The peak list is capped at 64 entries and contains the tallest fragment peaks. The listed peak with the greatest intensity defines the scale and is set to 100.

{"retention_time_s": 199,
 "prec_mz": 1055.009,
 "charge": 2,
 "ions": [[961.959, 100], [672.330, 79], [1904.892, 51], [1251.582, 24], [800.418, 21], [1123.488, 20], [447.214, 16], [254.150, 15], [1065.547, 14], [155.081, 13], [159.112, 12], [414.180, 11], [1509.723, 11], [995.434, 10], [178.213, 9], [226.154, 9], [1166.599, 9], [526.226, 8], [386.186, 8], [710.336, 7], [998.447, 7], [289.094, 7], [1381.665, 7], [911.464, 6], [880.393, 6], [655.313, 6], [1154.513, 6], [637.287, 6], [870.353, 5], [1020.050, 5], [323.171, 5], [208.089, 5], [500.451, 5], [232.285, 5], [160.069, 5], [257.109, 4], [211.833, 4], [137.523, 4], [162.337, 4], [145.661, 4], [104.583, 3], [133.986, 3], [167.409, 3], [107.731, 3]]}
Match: SVPGVC(+57.02)GASQTHQKPQNGEK
Estimated probability: 0.90
Other contenders: n/a
Elemental formula: C86H141N29O31S; Bond coverage: 8 of 19; Order taken from the database: S1-V2, P3-C6, G7-A8, S9-Q10, H12-Q13, P15-Q16, N17-K20
Peak labels:
y(4)	447.214
y(6)	672.330
y(7)	800.418
y(9)	1065.547
y(10)	1166.599
y(12)	1381.665
y(14)	1509.723
y(18)^2	961.959
b(13)^2	655.313
y(8)-NH3	911.464
y(18)-H2O	1904.892
b(4)-H2O	323.171
b(8)-H2O	710.336
a(2)	159.112
int. PG	155.081
int. KP	226.154
int. VPG	254.150
int. C(+57.02)GA	289.094
int. PGVC(+57.02)	414.180
int. PQNGE	526.226

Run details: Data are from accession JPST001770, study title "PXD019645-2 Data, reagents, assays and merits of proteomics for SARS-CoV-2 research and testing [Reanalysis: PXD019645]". Cell line proteomes, deep-scale with peptide fractionation; LC-MS/MS on an Orbitrap Fusion Lumos; reanalysed with MaxQuant. Protein cleavage by trypsin. Instrument | Orbitrap Fusion Lumos.